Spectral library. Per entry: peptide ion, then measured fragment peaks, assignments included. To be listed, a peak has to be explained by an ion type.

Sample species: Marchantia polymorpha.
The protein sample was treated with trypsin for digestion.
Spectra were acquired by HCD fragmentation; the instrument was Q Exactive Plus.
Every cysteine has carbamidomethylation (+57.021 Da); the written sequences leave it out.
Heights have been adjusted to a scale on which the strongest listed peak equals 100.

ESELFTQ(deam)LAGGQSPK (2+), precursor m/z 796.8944
	102.055	18 a1
	120.080	11 Imm-F
	129.102	5 y1-18
	147.113	6 y1
	189.087	4 a2
	199.071	18 b2-18
	215.139	6 int(EL-28)
	217.081	13 b2
	233.164	4 int(LF-28)
	243.133	16 int(EL)
	244.165	24 y2
	261.158	5 int(LF)
	312.154	5 int(SEL-18)
	328.113	48 b3-18
	330.167	8 int(SEL)
	331.198	17 y3
	346.123	53 b3
	431.212	8 a4
	441.196	24 b4-18
	459.204	12 b4
	516.276	11 y5
	558.787	6 y11-18^2
	573.298	53 y6
	578.281	8 a5
	588.265	10 b5-18
	606.275	5 b5
	626.319	4 y7-18
	644.335	60 y7
	689.309	10 b6-18
	757.418	49 y8
	818.354	5 b7-18
	886.461	42 y9
	987.507	100 y10
	1116.571	10 y11-18
	1134.575	71 y11
	1247.661	18 y12
Reliability: confident, 99%

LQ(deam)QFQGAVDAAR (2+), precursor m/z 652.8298
	101.071	60 Imm-Q
	120.081	25 Imm-F
	175.119	80 y1
	215.139	37 a2
	243.133	39 b2
	317.192	31 y3
	371.192	30 b3
	522.763	41 y10-18^2
	531.289	20 y5
	602.320	15 y6
	659.347	100 y7
	770.373	23 y8-17
	787.406	52 y8
	934.471	59 y9
	1045.491	15 y10-17
	1062.526	28 y10
Reliability: fairly confident, 90%

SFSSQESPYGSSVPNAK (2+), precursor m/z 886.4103
	129.102	19 y1-18
	147.112	12 y1
	207.112	22 a2
	216.098	8 int(SQ)
	218.149	7 y2
	235.106	16 b2
	258.108	8 int(QE)
	304.128	6 b3-18
	322.138	10 b3
	345.139	9 int(SQE)
	391.161	6 b4-18
	411.230	6 y4-18
	429.244	100 y4
	432.171	6 int(SSQE)
	519.215	7 b5-18
	528.306	10 y5
	615.337	8 y6
	648.257	7 b6-18
	666.270	12 b6
	759.399	14 y8
	1019.515	63 y10
	1106.544	34 y11
	1235.569	18 y12
Reliability: confident, 99%

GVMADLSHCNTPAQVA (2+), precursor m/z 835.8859
	101.071	29 Imm-Q
	104.053	23 Imm-M
	110.071	5 Imm-H
	129.102	18 a2
	141.102	13 int(PA-28)
	157.097	10 b2
	169.097	24 int(PA)
	189.123	19 y2
	200.139	7 int(QV-28)
	228.134	10 int(QV)
	288.137	21 b3
	297.155	100 int(PAQ)
	299.171	18 y3-18
	300.154	6 y3-17
	317.180	10 y3
	318.111	10 int(MAD)
	359.175	6 b4
	396.223	21 int(PAQV)
	398.201	6 int(TPAQ)
	468.244	7 y5-17
	474.196	6 b5
	485.271	27 y5
	593.750	11 b11^2
	633.271	6 b12-18^2
	633.767	6 b12-17^2
	642.277	7 b12^2
	668.786	7 b13-18^2
	669.287	9 b13-17^2
	677.798	12 b13^2
	732.821	13 b14-18^2
	733.316	17 b14-17^2
	741.826	5 b14^2
	791.356	6 b15^2
	793.366	5 b8-18
	971.398	7 b9
	1085.448	19 b10
	1168.482	25 b11-18
	1186.495	77 b11
	1354.583	25 b13
	1482.647	13 b14
Reliability: confident, 99%

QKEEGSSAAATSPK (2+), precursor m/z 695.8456
	102.056	7 Imm-E
	129.102	34 y1-18
	147.113	7 y1
	239.151	20 b2-18
	240.135	24 b2-17
	244.166	25 y2
	331.199	11 y3
	386.204	11 b3
	432.250	7 y4
	503.285	11 y5
	628.339	7 y7-17
	631.817	10 y13^2
	645.364	7 y7
	686.838	81 prec-18^2
	687.334	100 prec-17^2
	732.391	9 y8
	876.449	19 y10
	1005.481	8 y11
	1134.538	35 y12
Reliability: confident, 99%